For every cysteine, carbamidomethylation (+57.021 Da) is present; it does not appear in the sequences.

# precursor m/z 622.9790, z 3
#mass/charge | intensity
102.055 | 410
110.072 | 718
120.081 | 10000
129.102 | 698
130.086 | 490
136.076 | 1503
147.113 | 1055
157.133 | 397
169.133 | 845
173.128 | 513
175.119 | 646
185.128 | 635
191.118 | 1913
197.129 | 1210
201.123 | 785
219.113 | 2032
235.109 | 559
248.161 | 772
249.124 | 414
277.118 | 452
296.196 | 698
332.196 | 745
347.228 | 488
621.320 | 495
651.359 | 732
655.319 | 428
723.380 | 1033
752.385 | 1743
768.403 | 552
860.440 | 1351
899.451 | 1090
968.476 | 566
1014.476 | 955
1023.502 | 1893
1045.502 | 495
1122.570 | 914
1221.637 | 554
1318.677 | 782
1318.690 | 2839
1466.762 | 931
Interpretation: LPHGVFTTDFEEFVTK
Match probability: 90%
Next best: nothing close
PTMs: none
Elemental formula: C88H127N19O26
Mass error: -2.6 ppm
Share of listed intensity explained: 48%
Bond coverage: 7 of 15
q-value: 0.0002
From protein: Dual specificity mitogen-activated protein kinase kinase 2 (map2k2a, Q1LY62)
Position in protein: 330-345
Observed mass: 1865.915 Da
Order taken from the database: L1-F6, E11-F13
Peak identities:
120.081	imm F
752.385	y(6)
899.451	y(7)
147.113	y(1)
1014.476	y(8)
201.123	internal-VT
248.161	y(2)
651.359	b(6)
110.072	imm H
129.102	y(1)-H2O
968.476	b(9)
173.128	internal-VT-CO
130.086	y(1)-NH3
347.228	y(3)
277.118	internal-FE
249.124	internal-FT
102.055	imm E

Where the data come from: Organism(s): Danio rerio. Experimental condition: material: larval heads. The proteins had been digested by trypsin. Analysis was carried out on Q Exactive. Note that fragments of known charge are reported as if singly charged.